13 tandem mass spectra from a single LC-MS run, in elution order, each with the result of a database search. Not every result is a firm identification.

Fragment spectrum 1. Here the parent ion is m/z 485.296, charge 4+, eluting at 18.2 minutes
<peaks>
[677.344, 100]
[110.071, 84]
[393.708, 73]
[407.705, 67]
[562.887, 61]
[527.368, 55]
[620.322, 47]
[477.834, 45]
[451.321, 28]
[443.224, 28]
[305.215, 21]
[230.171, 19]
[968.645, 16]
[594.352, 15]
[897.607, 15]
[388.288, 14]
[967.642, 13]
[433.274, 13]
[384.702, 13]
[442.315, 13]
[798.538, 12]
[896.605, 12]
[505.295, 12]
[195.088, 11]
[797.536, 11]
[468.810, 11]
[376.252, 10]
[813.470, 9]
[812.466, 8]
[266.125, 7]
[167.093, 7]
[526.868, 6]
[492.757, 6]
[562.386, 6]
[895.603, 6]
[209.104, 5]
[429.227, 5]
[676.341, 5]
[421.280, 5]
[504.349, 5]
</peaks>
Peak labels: {"y1": 451.321, "y2^2+": 442.315, "y3^2+": 477.834, "y4^2+": 527.368, "y5^2+": 562.887, "y6^3+": 421.280, "b1": 376.252, "b2": 505.295, "b3": 620.322, "b4": 677.344, "b5^2+": 407.705, "b6^2+": 443.224, "b7^2+": 492.757, "internal-GH-CO": 167.093, "internal-GH": 195.088, "internal-HA": 209.104, "internal-GHA": 266.125, "internal-AK[+304.2071]": 504.349, "imm(H)": 110.071, "cleaved tag": 305.215}
First choice: [+304.2071]-AEDGHAVAK[+304.2071]K[+304.2071] (very high, 99%)
Modifications: a TMTpro tag on the N-terminus, a TMTpro tag on K9 and a TMTpro tag on K10
Intensity explained: 69%
Protein match: Lamin-B2 (Lmnb2, P21619)
Observed mass: 1937.155 Da

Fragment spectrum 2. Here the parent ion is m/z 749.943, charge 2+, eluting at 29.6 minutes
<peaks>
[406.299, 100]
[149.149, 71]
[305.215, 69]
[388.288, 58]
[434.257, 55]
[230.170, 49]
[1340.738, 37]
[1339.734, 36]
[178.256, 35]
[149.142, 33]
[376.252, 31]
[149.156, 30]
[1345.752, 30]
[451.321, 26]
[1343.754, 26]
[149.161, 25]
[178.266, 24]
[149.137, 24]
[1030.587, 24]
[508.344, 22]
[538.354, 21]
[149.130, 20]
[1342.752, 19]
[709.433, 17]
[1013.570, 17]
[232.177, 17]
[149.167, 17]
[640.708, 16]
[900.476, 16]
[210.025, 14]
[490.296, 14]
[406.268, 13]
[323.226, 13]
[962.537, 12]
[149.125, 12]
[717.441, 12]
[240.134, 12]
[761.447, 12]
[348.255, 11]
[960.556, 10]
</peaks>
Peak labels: {"y1": 451.321, "y2": 538.354, "b1": 376.252, "b2": 490.296, "b5": 761.447, "a1": 348.255, "cleaved tag": 305.215}
First choice: [+304.2071]-ANGLTAESK[+304.2071] (moderate, 75%)
Observed mass: 1497.871 Da

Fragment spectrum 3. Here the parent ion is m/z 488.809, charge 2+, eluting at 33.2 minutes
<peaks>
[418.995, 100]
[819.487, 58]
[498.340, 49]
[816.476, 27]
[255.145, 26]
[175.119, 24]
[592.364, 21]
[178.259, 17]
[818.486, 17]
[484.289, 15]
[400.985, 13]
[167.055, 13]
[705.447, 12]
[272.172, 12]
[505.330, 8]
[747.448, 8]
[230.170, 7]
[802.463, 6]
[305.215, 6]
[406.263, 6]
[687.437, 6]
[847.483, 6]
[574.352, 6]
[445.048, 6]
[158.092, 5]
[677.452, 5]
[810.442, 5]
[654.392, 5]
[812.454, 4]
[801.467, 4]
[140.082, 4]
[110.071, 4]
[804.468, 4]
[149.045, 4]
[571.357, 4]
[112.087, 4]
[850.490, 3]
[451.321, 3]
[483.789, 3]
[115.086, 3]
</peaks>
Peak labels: -
First choice: unidentified
Observed mass: 975.603 Da

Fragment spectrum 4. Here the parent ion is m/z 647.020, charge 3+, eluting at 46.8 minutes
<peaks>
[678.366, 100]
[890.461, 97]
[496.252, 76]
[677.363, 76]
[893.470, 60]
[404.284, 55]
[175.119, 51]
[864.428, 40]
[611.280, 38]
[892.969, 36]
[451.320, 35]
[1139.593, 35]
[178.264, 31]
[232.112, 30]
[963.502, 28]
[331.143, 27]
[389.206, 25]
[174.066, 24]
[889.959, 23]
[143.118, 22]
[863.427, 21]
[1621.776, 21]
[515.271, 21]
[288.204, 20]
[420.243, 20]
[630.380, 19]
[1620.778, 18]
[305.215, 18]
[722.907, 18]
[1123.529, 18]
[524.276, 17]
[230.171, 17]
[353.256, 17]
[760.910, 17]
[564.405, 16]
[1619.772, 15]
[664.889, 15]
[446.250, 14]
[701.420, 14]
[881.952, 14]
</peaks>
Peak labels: {"y1": 175.119, "y4": 496.252, "y5": 611.280, "b1": 420.243, "b6^2+": 664.889, "cleaved tag": 305.215}
First choice: [+304.2071]-DITK[+304.2071]FDDGTYR (high, 90%)
Modifications: a TMTpro tag on the N-terminus and a TMTpro tag on K4
Intensity explained: 17%
Protein match: Titin (Ttn, A2ASS6)
Observed mass: 1938.038 Da

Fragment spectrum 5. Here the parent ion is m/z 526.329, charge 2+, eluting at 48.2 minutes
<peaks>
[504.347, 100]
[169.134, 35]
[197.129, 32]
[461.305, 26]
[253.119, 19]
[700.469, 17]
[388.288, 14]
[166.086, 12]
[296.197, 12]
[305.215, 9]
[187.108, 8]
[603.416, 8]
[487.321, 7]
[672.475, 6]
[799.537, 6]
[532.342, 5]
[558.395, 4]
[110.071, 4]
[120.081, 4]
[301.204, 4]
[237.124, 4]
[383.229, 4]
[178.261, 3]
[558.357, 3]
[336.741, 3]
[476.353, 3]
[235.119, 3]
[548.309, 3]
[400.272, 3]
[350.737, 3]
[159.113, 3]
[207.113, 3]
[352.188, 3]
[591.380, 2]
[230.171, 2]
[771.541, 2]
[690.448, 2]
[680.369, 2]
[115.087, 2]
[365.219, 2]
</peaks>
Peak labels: -
First choice: unassigned
Observed mass: 1050.643 Da

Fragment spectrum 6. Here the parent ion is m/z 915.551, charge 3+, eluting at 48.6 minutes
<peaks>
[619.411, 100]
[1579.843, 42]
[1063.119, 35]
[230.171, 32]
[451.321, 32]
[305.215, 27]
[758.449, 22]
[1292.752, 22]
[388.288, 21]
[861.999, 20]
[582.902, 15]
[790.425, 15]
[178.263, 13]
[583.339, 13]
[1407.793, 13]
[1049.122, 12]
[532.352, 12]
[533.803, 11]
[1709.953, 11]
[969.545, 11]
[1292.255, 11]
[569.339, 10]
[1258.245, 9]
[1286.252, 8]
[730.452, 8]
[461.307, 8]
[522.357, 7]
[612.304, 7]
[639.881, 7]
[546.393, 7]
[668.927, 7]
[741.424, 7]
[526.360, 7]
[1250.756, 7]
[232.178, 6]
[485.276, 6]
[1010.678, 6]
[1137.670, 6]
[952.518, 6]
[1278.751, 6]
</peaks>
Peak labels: -
First choice: none found
Observed mass: 2743.631 Da
Some peaks fit a peptide that may have been co-isolated: [+304.2071]-ARPEPNPVIEGDLK[+304.2071]PAK[+304.2071] (3+, m/z 915.22): y1 451.321, y2 522.357, b2 532.352, y3 619.411, b4 758.449, b6 969.545, b9 1278.751, b10 1407.793, b12 1579.843

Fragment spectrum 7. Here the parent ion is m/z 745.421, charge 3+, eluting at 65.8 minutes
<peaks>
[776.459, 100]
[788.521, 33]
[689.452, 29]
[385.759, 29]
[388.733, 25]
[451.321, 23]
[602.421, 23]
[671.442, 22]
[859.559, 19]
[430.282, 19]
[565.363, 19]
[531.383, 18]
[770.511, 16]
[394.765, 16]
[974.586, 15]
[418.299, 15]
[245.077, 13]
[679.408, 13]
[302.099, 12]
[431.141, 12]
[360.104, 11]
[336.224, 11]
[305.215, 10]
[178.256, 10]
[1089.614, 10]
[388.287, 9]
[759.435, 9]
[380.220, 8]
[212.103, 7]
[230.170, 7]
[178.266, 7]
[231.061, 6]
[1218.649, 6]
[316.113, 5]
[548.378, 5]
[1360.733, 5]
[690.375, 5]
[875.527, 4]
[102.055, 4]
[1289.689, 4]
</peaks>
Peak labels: {"b1": 418.299, "b2": 531.383, "b3": 602.421, "b4": 689.452, "b5": 788.521, "b6": 859.559, "b4-H2O": 671.442, "b5-H2O": 770.511, "cleaved tag": 305.215}
First choice: [+304.2071]-LLASVASSQDSTRPSRVR (high, 90%)
Modifications: a TMTpro tag on the N-terminus
Intensity explained: 30%
Protein match: Ferritin, mitochondrial (Ftmt, Q9D5H4)
Observed mass: 2233.241 Da

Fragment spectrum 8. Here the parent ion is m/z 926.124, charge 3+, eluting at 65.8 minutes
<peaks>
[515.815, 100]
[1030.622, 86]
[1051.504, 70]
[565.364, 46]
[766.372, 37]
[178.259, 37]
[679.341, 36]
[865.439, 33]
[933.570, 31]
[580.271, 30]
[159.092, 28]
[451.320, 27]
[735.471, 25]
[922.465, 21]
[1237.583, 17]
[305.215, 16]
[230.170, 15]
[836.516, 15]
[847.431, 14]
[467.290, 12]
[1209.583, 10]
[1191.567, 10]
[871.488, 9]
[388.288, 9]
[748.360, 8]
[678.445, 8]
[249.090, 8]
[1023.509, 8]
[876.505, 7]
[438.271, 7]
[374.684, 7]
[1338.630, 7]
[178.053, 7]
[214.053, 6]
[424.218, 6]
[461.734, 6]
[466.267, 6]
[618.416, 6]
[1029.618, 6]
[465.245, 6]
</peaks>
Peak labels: {"y1": 451.320, "y2": 565.364, "y3": 678.445, "y4": 735.471, "y5": 836.516, "y6": 933.570, "y6^2+": 467.290, "y7": 1030.622, "y7^2+": 515.815, "b1": 465.245, "b2": 580.271, "b3": 679.341, "b4": 766.372, "b5": 865.439, "b6": 922.465, "b7": 1051.504, "b8": 1237.583, "b9": 1338.630, "b4-H2O": 748.360, "b5-H2O": 847.431, "a7": 1023.509, "a8": 1209.583, "internal-TM[+15.9949]": 249.090, "internal-PPTGI": 466.267, "imm(W)": 159.092, "cleaved tag": 305.215}
First choice: [+304.2071]-C[+57.0215]DVSVGEWTM[+15.9949]C[+57.0215]TPPTGINK[+304.2071] (very high, 99%)
Modifications: a TMTpro tag on the N-terminus, carbamidomethylation on C1, oxidation on M10, carbamidomethylation on C11 and a TMTpro tag on K19
Intensity explained: 83%
Observed mass: 2775.350 Da

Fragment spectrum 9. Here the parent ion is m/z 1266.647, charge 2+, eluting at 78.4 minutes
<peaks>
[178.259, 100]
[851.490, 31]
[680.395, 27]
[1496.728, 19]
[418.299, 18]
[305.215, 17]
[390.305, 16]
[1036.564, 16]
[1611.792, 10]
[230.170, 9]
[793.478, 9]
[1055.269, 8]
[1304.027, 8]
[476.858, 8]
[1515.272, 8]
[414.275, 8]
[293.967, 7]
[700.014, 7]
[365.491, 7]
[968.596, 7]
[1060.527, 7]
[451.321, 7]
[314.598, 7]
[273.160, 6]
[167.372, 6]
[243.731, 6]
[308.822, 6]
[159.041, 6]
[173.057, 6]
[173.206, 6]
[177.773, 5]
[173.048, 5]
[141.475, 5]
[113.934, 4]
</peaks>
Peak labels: {"y1": 451.321, "y4": 851.490, "y9": 1496.728, "b1": 418.299, "b3": 680.395, "b4": 793.478, "b6": 1036.564, "a1": 390.305, "cleaved tag": 305.215}
First choice: [+304.2071]-IFDLQDWSQEDERDK[+304.2071] (high, 90%)
Modifications: a TMTpro tag on the N-terminus and a TMTpro tag on K15
Intensity explained: 38%
Protein match: Succinate--CoA ligase [ADP-forming] subunit beta, mitochondrial (Sucla2, Q9Z2I9)
Observed mass: 2531.279 Da

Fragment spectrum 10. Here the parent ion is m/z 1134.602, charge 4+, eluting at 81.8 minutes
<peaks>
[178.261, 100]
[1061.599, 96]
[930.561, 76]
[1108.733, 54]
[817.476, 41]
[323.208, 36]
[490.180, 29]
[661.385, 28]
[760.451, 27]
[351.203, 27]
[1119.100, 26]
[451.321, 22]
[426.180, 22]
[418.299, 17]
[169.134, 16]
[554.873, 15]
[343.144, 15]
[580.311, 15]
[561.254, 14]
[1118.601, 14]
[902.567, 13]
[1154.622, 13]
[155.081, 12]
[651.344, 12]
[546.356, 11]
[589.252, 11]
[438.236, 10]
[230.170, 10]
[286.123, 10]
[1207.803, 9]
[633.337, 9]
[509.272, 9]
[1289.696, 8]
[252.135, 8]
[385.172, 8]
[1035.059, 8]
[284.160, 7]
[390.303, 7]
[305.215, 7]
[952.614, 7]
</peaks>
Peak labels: {"y1": 451.321, "y4": 1108.733, "y4^2+": 554.873, "y5": 1207.803, "y15^2+": 1118.601, "b1": 418.299, "b2": 546.356, "b3": 661.385, "b4": 760.451, "b5": 817.476, "b6": 930.561, "b7": 1061.599, "b9": 1289.696, "a1": 390.303, "a6": 902.567, "internal-PG": 155.081, "internal-PGP": 252.135, "internal-PVS": 284.160, "internal-PMG": 286.123, "internal-PMGG": 343.144, "internal-VPGP": 351.203, "internal-PASE": 385.172, "internal-PGPVS": 438.236, "internal-PMGGM[+15.9949]": 490.180, "internal-PGPVSA": 509.272, "internal-PMGGM[+15.9949]V": 589.252, "cleaved tag": 305.215, "y15^2+ 13C": 1119.100}
First choice: [+304.2071]-IQDVGLMPMGGM[+15.9949]VPGPVSAAAPASEAAEEEDVPK[+304.2071]QK[+304.2071] (moderate, 75%); [+304.2071]-IQDVGLMPM[+15.9949]GGMVPGPVSAAAPASEAAEEEDVPK[+304.2071]QK[+304.2071] (very low, 10%)
These differ only in where the modification sits.
Protein match: Large ribosomal subunit protein bL12m (Mrpl12, Q9DB15)
Observed mass: 4534.379 Da

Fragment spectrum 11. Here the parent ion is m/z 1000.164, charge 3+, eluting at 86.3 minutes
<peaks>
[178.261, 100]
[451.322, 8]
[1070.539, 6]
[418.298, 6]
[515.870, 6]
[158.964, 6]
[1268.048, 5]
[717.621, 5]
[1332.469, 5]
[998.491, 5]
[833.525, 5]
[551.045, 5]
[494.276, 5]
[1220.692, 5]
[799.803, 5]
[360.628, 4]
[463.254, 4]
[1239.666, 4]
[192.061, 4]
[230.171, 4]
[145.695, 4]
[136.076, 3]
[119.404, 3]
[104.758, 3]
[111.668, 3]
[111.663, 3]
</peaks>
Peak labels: -
First choice: unidentified
Observed mass: 2997.470 Da

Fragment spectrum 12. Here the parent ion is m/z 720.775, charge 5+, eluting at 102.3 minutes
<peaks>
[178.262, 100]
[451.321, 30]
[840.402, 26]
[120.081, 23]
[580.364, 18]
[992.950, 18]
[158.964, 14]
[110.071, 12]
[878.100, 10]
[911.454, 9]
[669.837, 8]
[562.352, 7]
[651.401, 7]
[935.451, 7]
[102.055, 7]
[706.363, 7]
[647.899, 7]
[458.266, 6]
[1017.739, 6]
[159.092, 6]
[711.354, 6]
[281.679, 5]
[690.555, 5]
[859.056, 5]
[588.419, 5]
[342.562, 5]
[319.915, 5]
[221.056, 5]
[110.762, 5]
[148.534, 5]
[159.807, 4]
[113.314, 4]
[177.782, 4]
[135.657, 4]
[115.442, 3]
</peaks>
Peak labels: {"y1": 451.321, "y2": 580.364, "y3": 651.401, "b5^2+": 458.266, "b8^2+": 669.837, "b13^2+": 992.950, "b18^3+": 840.402, "b19^3+": 878.100, "y2-H2O": 562.352, "y2-H2O^2+": 281.679, "b9-H2O^2+": 711.354, "imm(E)": 102.055, "imm(H)": 110.071, "imm(F)": 120.081, "imm(W)": 159.092}
First choice: [+304.2071]-LRPEDM[+15.9949]FETWEDDLNGIHIVAFAEK[+304.2071] (high, 90%)
Modifications: a TMTpro tag on the N-terminus, oxidation on M6 and a TMTpro tag on K25
Intensity explained: 47%
Protein match: Calsequestrin-2 (Casq2, O09161)
Observed mass: 3598.839 Da

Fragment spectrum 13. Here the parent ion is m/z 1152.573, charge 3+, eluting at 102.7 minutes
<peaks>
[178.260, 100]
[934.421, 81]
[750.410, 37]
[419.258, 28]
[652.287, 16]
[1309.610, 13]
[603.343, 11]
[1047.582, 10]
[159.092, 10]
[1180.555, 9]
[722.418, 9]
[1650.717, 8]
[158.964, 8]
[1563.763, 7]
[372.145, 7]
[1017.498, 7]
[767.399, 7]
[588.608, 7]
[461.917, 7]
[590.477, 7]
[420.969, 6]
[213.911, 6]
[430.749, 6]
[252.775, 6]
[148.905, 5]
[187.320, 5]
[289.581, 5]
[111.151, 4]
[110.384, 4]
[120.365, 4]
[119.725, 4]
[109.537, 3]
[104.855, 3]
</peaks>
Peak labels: {"y5": 652.287, "y8": 934.421, "y10": 1180.555, "y11": 1309.610, "b1": 419.258, "b3": 603.343, "b4": 750.410, "b7": 1047.582, "b13": 1563.763, "a4": 722.418, "imm(W)": 159.092}
First choice: [+304.2071]-NPSFPTVGAGSEDWVNAIEFVPGQPYC[+57.0215]GR (high, 90%)
Modifications: a TMTpro tag on the N-terminus and carbamidomethylation on C27
Intensity explained: 51%
Protein match: E3 ubiquitin-protein ligase makorin-1 (Mkrn1, Q9QXP6)
Observed mass: 3454.697 Da

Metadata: Organism: Mus musculus. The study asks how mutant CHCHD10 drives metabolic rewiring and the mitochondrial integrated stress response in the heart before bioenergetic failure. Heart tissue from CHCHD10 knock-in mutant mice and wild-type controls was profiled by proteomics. Sample details: material: heart. Cleavage enzyme: trypsin. Recorded with HCD fragmentation (instrument: Orbitrap Fusion Lumos).